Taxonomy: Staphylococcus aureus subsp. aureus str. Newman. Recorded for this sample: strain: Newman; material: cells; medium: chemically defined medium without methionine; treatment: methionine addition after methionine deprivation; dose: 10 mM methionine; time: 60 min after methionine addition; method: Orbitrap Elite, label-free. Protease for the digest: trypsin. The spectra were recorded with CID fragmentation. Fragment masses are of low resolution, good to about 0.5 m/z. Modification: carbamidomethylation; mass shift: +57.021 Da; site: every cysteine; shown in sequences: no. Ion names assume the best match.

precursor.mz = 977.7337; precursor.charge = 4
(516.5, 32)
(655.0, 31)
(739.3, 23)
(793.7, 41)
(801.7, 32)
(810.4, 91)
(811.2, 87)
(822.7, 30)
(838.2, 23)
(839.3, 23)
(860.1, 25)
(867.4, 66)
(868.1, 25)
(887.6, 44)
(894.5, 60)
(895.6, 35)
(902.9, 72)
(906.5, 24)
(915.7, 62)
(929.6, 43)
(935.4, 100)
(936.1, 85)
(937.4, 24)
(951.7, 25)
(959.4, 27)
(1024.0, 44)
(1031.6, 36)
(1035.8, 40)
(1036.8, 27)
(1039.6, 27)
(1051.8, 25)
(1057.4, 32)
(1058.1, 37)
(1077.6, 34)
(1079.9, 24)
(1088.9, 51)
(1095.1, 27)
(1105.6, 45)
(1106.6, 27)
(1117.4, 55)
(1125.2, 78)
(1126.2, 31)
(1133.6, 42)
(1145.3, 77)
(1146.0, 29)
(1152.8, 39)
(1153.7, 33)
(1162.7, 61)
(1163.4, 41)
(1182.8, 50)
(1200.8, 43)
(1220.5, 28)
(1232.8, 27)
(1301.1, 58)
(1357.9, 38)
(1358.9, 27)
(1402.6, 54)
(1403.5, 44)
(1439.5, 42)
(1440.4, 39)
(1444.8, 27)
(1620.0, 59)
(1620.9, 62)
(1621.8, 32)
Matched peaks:
793.7 y7+
894.5 y8+ +T
1031.6 y9+ +H
1620.0 y14+
1035.8 y18++
1117.4 y19++ +Y
1152.8 y20++ +A
1232.8 y21++ +C
860.1 y22+++ +L
1402.6 y24++ +PE
1057.4 y27+++ +THQ
1095.1 y28+++ +I
1133.6 y29+++ +D
739.3 b6+
1105.6 b9+ +THQ
1444.8 b12+ +PEL
838.2 b14++ +CA
1088.9 b18++
1145.3 b19++ +L
1301.1 b22++ +PVD
1357.9 b23++ +N
1439.5 b24++ +Y
1039.6 b26+++ +HT
1125.2 b29+++ +DAA
959.4 b8-H2O+
935.4 y24+++ or y16++
1079.9 b18-H2O++ or b18-NH3++
895.6 y8+ iso1
1106.6 b9+ iso1
1620.9 y14+ iso1
Rank 1: YSLFDITHQPELCAYVTHLPVDNYHTDAAILYK
Confidence: near certain, 99%
Modifications: only the fixed ones | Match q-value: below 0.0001 | Taxon: Staphylococcus aureus | Neutral mass: 3906.906 Da | Residues the ladder does not order: Y1-F4, T7-Q9, P10-E11, V16-H18, P20-D22, D27-A29, I30-K33